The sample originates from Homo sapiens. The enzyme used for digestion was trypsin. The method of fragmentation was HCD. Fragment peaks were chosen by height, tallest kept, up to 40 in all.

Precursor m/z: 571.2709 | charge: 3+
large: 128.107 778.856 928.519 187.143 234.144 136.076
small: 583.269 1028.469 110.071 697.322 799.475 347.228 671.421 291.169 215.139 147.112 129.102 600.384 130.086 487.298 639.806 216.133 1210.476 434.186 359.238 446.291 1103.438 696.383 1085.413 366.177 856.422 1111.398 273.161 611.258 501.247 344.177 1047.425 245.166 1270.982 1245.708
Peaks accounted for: 128.107 a1; 778.856 y13^2; 234.144 y2; 136.076 imm. Y; 583.269 y10^2; 1028.469 y9; 110.071 imm. H; 697.322 y12^2; 347.228 y3; 291.169 a2; 215.139 y4-NH3^2; 147.112 y1; 129.102 y1-H2O; 130.086 y1-NH3; 639.806 y11^2; 216.133 y2-H2O; 434.186 b3; 446.291 y4; 1103.438 b9; 696.383 y6; 366.177 int(DLH); 856.422 y7
Assignment: (+42.01)-LYDLHGDC(+57.02)SYVLSK (confident)
Mods: acetylation on the N-terminus and carbamidomethylation on C8; Calculated monoisotopic mass: 1710.7923 Da; Precursor error: -0.8 ppm; Bonds covered: 12 of 13; Source protein: Mucin-5B (MUC5B, Q9HC84); Position in protein: 440-453; Taxon: Homo sapiens; Neutral mass: 1710.791 Da; Residues whose order the peaks leave open: G6-D7